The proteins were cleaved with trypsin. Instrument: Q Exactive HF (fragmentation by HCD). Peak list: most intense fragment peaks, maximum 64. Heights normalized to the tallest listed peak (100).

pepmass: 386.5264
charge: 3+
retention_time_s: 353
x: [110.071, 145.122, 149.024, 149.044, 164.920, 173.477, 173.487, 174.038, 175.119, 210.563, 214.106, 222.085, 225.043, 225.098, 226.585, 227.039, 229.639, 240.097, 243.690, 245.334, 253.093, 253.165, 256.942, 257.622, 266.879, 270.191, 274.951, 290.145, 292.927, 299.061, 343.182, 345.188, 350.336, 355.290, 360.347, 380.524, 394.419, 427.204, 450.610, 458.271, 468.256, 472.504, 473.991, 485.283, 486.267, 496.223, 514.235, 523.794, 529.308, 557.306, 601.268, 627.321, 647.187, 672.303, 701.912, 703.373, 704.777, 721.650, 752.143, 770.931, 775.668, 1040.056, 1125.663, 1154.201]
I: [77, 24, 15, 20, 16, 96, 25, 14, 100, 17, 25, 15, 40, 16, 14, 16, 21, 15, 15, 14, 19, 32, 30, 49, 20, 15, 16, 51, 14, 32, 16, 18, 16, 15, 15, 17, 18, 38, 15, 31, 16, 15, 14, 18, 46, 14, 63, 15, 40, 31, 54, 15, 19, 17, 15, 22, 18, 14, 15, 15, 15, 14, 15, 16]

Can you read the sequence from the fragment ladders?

Precursor: m/z 386.5264; charge: 3+; neutral mass: 1156.557 Da.

Reading the y ions from the C-terminus, with water plus a proton (19.018) as the start:
y1 175.119: +156.101 = R
y2 290.145: +115.026 = D
y3 427.204: +137.059 = H
y4 514.235: +87.031 = S
y5 601.268: +87.033 = S
y6 672.303: +71.035 = A
MH+ - last y ion: 485.26 = a gap, left open

b series, N-terminal residue first, counted from a proton (1.007):
b2 270.191: +269.184 = possibly L/I + R
b4 486.267: +216.076 = possibly C + L/I, or D + T, or E + S
b5 557.306: +71.039 = A

These steps get as far as [269.184 Da][216.076 Da]ASSHDR, leaving the gaps open.

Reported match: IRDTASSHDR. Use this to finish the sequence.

IR accounts for the 269.184 gap (calc. 269.185).
DT accounts for the 216.076 gap (calc. 216.075).
The peptide's calculated mass is 1156.558 Da.

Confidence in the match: secure
Ions assigned:
- 110.071: immonium H
- 175.119: y1+
- 214.106: y3++
- 225.098: internal SH
- 253.093: internal HD
- 253.165: b2-NH3+
- 257.622: y4++
- 270.191: b2+
- 290.145: y2+
- 380.524: parent-H2O+++
- 427.204: y3+
- 458.271: a4+
- 468.256: b4-H2O+
- 486.267: b4+
- 496.223: y4-H2O+
- 514.235: y4+
- 529.308: a5+
- 557.306: b5+
- 601.268: y5+
- 672.303: y6+